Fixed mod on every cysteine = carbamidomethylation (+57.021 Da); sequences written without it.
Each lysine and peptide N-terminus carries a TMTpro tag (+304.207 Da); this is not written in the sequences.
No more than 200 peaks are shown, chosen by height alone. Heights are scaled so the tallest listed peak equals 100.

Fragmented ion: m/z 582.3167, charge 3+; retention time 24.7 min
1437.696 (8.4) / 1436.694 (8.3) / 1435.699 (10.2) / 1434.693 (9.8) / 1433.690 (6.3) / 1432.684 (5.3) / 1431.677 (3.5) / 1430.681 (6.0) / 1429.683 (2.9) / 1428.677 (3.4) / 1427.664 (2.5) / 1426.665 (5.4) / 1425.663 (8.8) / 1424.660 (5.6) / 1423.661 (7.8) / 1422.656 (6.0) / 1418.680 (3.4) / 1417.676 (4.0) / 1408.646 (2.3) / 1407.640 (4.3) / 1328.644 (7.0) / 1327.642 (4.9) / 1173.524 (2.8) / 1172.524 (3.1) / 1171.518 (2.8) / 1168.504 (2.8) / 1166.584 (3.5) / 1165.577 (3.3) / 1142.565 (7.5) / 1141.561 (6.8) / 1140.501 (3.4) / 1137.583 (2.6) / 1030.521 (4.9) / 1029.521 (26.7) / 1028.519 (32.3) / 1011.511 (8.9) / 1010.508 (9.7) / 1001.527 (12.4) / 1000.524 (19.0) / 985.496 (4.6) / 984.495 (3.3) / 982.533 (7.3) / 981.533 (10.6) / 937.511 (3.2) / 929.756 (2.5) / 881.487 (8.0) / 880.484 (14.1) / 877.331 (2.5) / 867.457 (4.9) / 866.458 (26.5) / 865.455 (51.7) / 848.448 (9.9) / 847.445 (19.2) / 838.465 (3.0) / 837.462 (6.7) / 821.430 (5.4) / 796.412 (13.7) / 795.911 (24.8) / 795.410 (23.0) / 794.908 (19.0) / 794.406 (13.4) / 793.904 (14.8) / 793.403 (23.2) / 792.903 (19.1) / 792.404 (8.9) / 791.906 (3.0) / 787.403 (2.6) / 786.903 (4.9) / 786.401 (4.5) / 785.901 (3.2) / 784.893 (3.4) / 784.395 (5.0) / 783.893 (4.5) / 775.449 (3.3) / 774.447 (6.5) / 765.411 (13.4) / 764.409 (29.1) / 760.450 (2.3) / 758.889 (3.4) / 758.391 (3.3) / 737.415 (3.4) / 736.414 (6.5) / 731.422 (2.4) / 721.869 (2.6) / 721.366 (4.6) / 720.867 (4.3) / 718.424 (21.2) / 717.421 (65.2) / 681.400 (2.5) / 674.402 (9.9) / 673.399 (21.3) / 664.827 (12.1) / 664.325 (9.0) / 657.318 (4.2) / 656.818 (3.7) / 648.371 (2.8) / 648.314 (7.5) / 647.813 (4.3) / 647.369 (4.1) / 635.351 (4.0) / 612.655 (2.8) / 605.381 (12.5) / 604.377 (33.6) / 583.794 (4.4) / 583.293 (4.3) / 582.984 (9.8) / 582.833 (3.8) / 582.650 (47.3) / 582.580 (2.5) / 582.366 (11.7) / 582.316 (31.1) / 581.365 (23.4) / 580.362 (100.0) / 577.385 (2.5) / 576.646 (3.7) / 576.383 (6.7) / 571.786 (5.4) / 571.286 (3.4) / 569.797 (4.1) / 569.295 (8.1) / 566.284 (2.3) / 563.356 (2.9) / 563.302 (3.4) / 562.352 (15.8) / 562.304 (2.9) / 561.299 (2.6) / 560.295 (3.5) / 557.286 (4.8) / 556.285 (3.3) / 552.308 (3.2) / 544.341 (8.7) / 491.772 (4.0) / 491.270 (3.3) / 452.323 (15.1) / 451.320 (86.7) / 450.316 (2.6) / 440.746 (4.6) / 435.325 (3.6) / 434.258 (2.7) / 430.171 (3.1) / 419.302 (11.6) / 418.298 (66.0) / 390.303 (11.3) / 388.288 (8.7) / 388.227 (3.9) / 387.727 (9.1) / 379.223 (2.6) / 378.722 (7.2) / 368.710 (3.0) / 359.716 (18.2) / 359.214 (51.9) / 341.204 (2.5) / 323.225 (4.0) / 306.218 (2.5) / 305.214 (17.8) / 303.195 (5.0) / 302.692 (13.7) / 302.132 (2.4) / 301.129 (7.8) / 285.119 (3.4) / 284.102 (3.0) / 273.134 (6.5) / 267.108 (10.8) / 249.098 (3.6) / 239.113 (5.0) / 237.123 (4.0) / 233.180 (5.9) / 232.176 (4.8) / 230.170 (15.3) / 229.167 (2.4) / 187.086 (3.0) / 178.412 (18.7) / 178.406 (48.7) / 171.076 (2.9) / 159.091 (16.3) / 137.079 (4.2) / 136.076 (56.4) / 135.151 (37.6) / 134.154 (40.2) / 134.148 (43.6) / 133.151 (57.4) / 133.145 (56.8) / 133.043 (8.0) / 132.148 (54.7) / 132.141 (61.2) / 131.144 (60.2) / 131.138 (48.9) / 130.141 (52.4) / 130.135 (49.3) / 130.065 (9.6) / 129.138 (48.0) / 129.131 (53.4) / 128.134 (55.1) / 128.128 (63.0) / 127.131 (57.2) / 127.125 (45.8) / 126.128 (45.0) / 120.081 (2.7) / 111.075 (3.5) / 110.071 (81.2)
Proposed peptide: LWCTYHEK
Chance of being right: 0.99
Also possible: none close
Mods: only the fixed ones
Chemical formula: C68[13C]14H123N15[15N]4O20S
Calculated monoisotopic mass: 1743.9264 Da
Precursor error: +1.1 ppm
Bonds covered: 7 of 7
Taxon: Homo sapiens
Interpreted peaks: y1 = 451.32, y2 = 580.36, y3 = 717.42, y3(2+) = 359.21, y4 = 880.48, y4(2+) = 440.75, y5 = 981.53, y5(2+) = 491.27, y6 = 1141.56, y6(2+) = 571.29, y7 = 1327.64, y7(2+) = 664.33, b1 = 418.30, b2 = 604.38, b3 = 764.41, b4 = 865.46, b5 = 1028.52, b6 = 1165.58, b7(2+) = 647.81, y2-18 = 562.35, b4-18 = 847.45, b5-18 = 1010.51, a1 = 390.30, a2 = 576.38, a3 = 736.41, a4 = 837.46, a5 = 1000.52, a6 = 1137.58, precursor-17(3+) = 576.65, precursor(3+) = 582.32, int(HE-28) = 239.11, int(HE-18) = 249.10, int(HE) = 267.11, int(YH-28) = 273.13, int(YH) = 301.13, int(YHE) = 430.17, imm. H = 110.07, imm. C(cam) = 133.04, imm. Y = 136.08, imm. W = 159.09, intact tag = 305.21, reporter = 126.13, reporter = 127.13, reporter = 127.13, reporter = 128.13, reporter = 128.13, reporter = 129.13, reporter = 129.14, reporter = 130.14, reporter = 130.14, reporter = 131.14, reporter = 131.14, reporter = 132.14, reporter = 132.15, reporter = 133.15, reporter = 133.15, reporter = 134.15, reporter = 134.15, reporter = 135.15, imm. H+i = 111.08, imm. Y+i = 137.08, int(YH)+i = 302.13, intact tag+i = 306.22, y3(2+)+i = 359.72, b1+i = 419.30, y1+i = 452.32, y5(2+)+i = 491.77, y2-18+i = 563.36, a2+i = 577.39, y2+i = 581.37, y2+2i = 582.37, precursor(3+)+i = 582.65, precursor(3+)+2i = 582.98, b2+i = 605.38, y7(2+)+i = 664.83, y3+i = 718.42, a3+i = 737.42, b3+i = 765.41, a4+i = 838.47, b4-18+i = 848.45, b4+i = 866.46, b4+2i = 867.46, y4+i = 881.49, y5+i = 982.53, a5+i = 1001.53, b5-18+i = 1011.51, b5+i = 1029.52, b5+2i = 1030.52, y6+i = 1142.57, b6+i = 1166.58, y7+i = 1328.64

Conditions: The sample originates from Homo sapiens. Sample details: strain: HCT116; material: cell lysate; extract: soluble fraction after 48-58 °C heat gradient; multiplexed treatments: water control, O-acetyl-ADP-ribose, ADP-ribose, nicotinamide, NAD, AMP (1 mM each). Proteolysis was carried out with trypsin. Instrument: Orbitrap Fusion Lumos; fragmentation: HCD.